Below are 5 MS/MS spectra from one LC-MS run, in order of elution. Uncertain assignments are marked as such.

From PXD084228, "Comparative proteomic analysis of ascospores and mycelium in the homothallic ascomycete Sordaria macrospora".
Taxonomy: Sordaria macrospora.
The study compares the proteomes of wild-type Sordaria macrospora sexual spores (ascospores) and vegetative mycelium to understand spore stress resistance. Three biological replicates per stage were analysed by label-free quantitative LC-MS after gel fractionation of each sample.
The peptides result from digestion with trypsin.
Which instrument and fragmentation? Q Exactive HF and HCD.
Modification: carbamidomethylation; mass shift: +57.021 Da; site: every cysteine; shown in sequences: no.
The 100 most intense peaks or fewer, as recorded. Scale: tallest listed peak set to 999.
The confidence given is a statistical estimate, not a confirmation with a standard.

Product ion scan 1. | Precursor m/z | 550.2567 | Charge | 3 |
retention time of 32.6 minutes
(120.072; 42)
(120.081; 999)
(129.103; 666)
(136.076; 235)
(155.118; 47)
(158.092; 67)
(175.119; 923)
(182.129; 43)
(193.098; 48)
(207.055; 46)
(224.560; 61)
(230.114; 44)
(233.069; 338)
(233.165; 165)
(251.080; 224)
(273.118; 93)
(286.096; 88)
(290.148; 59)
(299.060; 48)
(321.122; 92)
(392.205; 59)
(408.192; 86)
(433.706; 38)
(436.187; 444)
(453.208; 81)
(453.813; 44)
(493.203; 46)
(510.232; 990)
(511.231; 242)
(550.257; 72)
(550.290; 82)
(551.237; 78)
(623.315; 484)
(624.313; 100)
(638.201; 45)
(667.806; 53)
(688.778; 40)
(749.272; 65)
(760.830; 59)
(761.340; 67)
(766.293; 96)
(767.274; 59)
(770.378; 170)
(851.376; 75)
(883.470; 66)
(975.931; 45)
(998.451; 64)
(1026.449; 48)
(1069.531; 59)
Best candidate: KADNEGELFIGYDR with a sodium ion in place of a proton (+21.982 Da); the site is not settled [90%]
Peak assignments:
120.081	imm. F
136.076	imm. Y
158.092	y1-NH3
175.119	y1
182.129	b2-H2O
273.118	y2-NH3
290.148	y2
436.187	y3-NH3
453.208	y3
493.203	y4-NH3
510.232	y4
511.231	y4 13C
550.257	prec+++
623.315	y5
624.313	y5 13C
667.806	y11++
749.272	b7-NH3
760.830	y13++
766.293	b7
770.378	y6
883.470	y7
998.451	a9
1026.449	b9
1069.531	y9

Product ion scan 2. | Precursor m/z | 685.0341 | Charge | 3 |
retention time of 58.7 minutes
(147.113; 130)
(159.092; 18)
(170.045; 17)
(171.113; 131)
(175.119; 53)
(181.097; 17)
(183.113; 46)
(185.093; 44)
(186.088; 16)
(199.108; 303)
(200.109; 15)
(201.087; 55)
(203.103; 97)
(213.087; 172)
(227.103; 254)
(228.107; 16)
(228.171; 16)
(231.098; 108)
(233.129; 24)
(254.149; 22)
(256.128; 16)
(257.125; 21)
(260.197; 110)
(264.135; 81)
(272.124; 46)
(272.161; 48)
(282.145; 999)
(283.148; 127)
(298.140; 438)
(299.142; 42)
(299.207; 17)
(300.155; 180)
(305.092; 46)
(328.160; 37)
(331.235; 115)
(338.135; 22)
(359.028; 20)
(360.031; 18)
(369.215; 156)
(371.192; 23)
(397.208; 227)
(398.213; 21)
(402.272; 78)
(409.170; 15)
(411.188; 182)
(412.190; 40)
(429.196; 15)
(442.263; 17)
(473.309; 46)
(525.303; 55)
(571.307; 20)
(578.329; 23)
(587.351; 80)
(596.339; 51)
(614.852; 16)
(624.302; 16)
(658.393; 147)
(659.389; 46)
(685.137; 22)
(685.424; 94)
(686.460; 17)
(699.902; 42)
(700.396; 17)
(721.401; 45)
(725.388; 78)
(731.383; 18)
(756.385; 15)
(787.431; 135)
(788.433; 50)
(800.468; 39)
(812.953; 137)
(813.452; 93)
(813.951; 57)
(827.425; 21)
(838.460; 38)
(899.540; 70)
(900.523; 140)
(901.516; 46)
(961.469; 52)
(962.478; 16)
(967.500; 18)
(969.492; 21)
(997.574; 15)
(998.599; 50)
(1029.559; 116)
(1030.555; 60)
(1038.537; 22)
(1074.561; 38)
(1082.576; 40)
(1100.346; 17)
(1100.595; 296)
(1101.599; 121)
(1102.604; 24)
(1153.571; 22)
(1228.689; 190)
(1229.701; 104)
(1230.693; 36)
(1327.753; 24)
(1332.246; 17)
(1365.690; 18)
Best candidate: (+27.99)-AVTEPEAVKAELEANAAAIK [85%]
PTMs: formylation on the N-terminus
Error: +3.2 ppm
Peak assignments:
147.113	y1
171.113	a2
181.097	b2-H2O
186.088	AN internal
199.108	b2
200.109	b2 13C
201.087	EA internal
203.103	TE-CO internal
213.087	TE-H2O internal
227.103	EP internal
228.107	EP internal 13C
228.171	VK internal
231.098	TE internal
257.125	ANA internal
260.197	y2
272.161	a3
282.145	b3-H2O
283.148	b3-H2O 13C
298.140	PEA internal
299.142	PEA internal 13C
299.207	AVK internal
300.155	b3
328.160	ANAA internal
331.235	y3
397.208	PEAV internal
398.213	PEAV internal 13C
402.272	y4
411.188	b4-H2O
412.190	b4-H2O 13C
429.196	b4
442.263	KAEL internal
473.309	y5
525.303	PEAVK internal
587.351	y6
596.339	PEAVKA internal
614.852	y12++
658.393	y7
699.902	y14++
787.431	y8
788.433	y8 13C
812.953	y16++
813.452	y16++ 13C
813.951	y16++ 13C2
900.523	y9
1029.559	y10
1030.555	y10 13C
1082.576	y11-H2O
1100.595	y11
1101.599	y11 13C
1102.604	y11 13C2
1153.571	b11
1228.689	y12
1229.701	y12 13C
1327.753	y13

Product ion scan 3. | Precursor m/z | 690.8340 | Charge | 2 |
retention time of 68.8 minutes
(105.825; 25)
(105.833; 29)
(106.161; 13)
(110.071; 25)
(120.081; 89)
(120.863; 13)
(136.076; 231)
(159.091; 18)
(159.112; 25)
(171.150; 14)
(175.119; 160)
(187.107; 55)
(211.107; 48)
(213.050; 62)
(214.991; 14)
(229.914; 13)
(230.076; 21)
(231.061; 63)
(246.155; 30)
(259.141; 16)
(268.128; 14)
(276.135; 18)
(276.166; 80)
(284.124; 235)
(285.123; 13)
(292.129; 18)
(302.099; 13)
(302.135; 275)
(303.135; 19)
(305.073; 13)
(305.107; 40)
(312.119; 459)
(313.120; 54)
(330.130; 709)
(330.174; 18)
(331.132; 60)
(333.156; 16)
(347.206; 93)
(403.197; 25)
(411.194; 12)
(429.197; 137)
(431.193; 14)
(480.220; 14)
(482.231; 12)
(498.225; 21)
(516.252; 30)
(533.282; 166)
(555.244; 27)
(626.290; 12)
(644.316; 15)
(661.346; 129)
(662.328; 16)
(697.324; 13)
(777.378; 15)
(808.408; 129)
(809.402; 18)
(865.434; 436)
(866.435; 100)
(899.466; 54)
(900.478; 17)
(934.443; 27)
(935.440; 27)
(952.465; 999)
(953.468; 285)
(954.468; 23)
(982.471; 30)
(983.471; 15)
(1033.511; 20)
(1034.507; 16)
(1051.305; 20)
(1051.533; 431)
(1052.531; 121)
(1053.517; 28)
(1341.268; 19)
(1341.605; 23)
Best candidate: (+27.99)-DSVVSGFQWATR [75%] or DS(+27.99)VVSGFQWATR [10%]
Peak assignments, assuming the first:
120.081	imm. F
159.091	imm. W
159.112	SV-CO internal
175.119	y1
187.107	SV internal
213.050	b2-H2O
231.061	b2
259.141	y2-NH3
276.135	FQ internal
276.166	y2
292.129	SGF internal
302.135	a3
312.119	b3-H2O
313.120	b3-H2O 13C
330.130	b3
330.174	y3-NH3
331.132	b3 13C
333.156	GFQ internal
347.206	y3
411.194	b4-H2O
429.197	b4
498.225	b5-H2O
516.252	y4-NH3
533.282	y4
555.244	b6-H2O
644.316	y5-NH3
661.346	y5
808.408	y6
865.434	y7
866.435	y7 13C
934.443	y8-H2O
935.440	y8-H2O 13C
952.465	y8
953.468	y8 13C
954.468	y8 13C2
1033.511	y9-H2O
1034.507	y9-H2O 13C
1051.533	y9
1052.531	y9 13C

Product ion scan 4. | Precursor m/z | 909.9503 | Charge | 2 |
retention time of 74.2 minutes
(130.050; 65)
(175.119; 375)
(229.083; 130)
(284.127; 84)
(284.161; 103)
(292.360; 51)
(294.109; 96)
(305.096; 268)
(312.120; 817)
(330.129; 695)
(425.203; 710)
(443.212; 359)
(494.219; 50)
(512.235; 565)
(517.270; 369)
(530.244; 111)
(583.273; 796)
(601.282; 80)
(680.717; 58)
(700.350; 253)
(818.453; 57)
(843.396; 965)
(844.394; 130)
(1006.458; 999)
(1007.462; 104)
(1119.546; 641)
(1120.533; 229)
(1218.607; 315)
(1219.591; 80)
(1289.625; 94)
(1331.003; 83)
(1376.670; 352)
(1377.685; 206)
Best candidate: (+27.99)-AETISAVLYPNDNLDR [90%]
PTMs: formylation on the N-terminus
Error: +3.6 ppm
Peak assignments:
175.119	y1
229.083	b2
312.120	b3-H2O
330.129	b3
425.203	b4-H2O
443.212	b4
512.235	b5-H2O
517.270	y4
530.244	b5
583.273	b6-H2O
601.282	b6
700.350	b7
843.396	y7
844.394	y7 13C
1006.458	y8
1007.462	y8 13C
1119.546	y9
1218.607	y10
1376.670	y12
1377.685	y12 13C

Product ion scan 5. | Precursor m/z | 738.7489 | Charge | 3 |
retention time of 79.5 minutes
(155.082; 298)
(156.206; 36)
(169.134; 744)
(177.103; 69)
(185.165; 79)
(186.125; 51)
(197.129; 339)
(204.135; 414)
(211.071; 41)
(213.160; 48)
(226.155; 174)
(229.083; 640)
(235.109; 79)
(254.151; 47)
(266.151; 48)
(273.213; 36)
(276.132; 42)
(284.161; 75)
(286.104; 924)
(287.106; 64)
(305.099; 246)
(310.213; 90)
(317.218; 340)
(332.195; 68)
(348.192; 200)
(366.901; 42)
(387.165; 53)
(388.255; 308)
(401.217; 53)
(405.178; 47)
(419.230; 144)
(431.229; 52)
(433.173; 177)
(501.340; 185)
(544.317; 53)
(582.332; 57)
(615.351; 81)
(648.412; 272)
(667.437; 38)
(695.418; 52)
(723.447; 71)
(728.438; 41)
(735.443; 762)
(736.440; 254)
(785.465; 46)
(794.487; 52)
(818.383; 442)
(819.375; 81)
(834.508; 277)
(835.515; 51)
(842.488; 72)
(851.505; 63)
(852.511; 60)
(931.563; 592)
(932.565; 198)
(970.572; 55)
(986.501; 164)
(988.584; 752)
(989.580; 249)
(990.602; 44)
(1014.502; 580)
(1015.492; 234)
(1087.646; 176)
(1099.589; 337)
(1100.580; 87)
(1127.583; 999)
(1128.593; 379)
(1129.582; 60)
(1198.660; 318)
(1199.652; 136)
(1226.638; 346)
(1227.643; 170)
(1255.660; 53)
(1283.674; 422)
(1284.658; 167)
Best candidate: (+27.99)-EAGFQTRPVLVGPVSFLALGK [90%]
PTMs: formylation on the N-terminus
Error: +1.8 ppm
Peak assignments:
155.082	GP internal
169.134	PV-CO internal
185.165	VL-CO internal
186.125	y2-H2O
197.129	PV internal
204.135	y2
211.071	b2-H2O
213.160	VL internal
229.083	b2
235.109	SF internal
254.151	VGP internal
266.151	PVS-H2O internal
276.132	FQ internal
284.161	PVS internal
286.104	b3
287.106	b3 13C
310.213	PVL internal
317.218	y3
332.195	FLA internal
348.192	SFL internal
388.255	y4
405.178	a4
419.230	SFLA internal
431.229	PVSF internal
433.173	b4
501.340	y5
544.317	PVSFL internal
615.351	PVSFLA internal
648.412	y6
735.443	y7
736.440	y7 13C
818.383	b7
834.508	y8
835.515	y8 13C
931.563	y9
932.565	y9 13C
970.572	y10-H2O
986.501	a9
988.584	y10
989.580	y10 13C
1014.502	b9
1087.646	y11
1099.589	a10
1127.583	b10
1128.593	b10 13C
1283.674	b12